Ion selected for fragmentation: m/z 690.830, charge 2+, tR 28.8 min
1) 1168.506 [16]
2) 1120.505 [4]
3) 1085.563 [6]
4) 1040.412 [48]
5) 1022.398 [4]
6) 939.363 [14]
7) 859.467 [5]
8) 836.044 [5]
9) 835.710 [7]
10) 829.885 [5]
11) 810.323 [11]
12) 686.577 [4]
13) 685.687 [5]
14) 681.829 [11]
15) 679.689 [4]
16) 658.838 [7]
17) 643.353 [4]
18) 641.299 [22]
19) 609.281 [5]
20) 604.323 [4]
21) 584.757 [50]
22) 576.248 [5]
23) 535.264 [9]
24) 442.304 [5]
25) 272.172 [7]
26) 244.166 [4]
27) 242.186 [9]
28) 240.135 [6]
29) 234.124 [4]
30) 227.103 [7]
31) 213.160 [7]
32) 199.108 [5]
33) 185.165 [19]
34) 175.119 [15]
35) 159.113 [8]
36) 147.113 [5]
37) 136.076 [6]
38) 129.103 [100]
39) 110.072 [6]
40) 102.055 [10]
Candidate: VLKTEC[Carbamidomethyl]DSWSR
Match probability: 99%
Competing matches: nothing close
Modified residues: carbamidomethylation on C6 | Molecular formula: C58H93N17O20S | Cleavages seen: 7 of 10 | Source protein: MAX gene-associated protein (MGA, Q8IWI9) | Location: 2236-2246 | Protein's organism: Homo sapiens | Order not fixed by the main ion series: C6-D7, S8-S10
Explained peaks: y_1 = 175.119 | y_4 = 535.264 | y_6 = 810.323 | y_7 = 939.363 | y_8 = 1040.412 | y_9 = 1168.506 | y_9++ = 584.757 | y_10++ = 641.299 | b_2 = 213.160 | b_4 = 442.304 | y_8-H2O = 1022.398 | y_9-NH3++ = 576.248 | a_2 = 185.165 | precursor-H2O++ = 681.829 | int(LK) = 242.186 | imm(E) = 102.055

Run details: Origin (species): Homo sapiens. Sample details: strain: K562; material: nuclear fraction; extract: total protein; method: nanoLC-MS/MS Q Exactive Plus, data-dependent. The enzyme used for digestion was trypsin. Fragmentation | HCD.